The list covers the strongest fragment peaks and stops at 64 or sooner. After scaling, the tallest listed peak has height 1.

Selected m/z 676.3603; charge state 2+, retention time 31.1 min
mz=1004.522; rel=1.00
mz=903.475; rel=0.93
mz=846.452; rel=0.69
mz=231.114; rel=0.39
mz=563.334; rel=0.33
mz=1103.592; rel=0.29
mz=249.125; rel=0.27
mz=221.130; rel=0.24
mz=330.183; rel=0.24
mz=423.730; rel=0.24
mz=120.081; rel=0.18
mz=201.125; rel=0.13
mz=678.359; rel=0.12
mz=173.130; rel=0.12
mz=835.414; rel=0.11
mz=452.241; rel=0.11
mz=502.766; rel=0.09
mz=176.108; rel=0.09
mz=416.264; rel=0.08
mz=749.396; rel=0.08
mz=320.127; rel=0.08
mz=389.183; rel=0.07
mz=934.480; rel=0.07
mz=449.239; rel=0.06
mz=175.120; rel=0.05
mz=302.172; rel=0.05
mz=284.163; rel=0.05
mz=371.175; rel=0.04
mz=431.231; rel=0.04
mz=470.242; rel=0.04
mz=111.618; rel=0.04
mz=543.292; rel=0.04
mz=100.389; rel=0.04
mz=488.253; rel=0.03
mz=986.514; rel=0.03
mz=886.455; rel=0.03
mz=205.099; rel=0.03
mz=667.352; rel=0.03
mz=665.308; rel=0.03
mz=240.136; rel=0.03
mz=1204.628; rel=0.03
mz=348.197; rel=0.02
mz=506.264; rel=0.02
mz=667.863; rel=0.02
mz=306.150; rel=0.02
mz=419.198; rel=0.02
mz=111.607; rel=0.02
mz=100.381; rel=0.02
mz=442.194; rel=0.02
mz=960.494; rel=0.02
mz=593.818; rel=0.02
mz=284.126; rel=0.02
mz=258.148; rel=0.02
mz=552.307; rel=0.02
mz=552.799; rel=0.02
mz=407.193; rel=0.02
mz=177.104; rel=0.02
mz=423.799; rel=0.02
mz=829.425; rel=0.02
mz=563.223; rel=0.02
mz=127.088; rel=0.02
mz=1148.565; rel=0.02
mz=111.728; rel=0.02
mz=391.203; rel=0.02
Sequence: FTVTGPADFGALR
Confidence: near certain, 99%
Next best: none in contention
Elemental formula: C62H94N16O18 | Calculated mass: 1350.6932 Da | Error: +9.5 ppm | Bond coverage: 9 of 12
Ions assigned: 175.120: y1, 416.264: y4, 563.334: y5, 678.359: y6, 749.396: y7, 846.452: y8, 423.730: y8^2, 903.475: y9, 452.241: y9^2, 1004.522: y10, 502.766: y10^2, 1103.592: y11, 249.125: b2, 348.197: b3, 449.239: b4, 506.264: b5, 829.425: y8-NH3, 886.455: y9-NH3, 986.514: y10-H2O, 543.292: y11-H2O^2, 593.818: y12-H2O^2, 231.114: b2-H2O, 330.183: b3-H2O, 431.231: b4-H2O, 488.253: b5-H2O, 221.130: a2, 667.352: precursor-H2O^2, 173.130: internal TV-CO, 177.104: internal FG-CO, 201.125: internal TV, 205.099: internal FG, 240.136: internal VTG-H2O, 258.148: internal VTG, 284.126: internal PAD, 284.163: internal TVT-H2O, 302.172: internal TVT, 320.127: internal DFG, 120.081: imm(F)

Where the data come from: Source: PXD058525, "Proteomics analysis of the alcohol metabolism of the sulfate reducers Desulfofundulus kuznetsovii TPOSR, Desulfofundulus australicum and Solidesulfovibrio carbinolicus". Enzyme: trypsin. Acquisition: HCD on Orbitrap Exploris 480.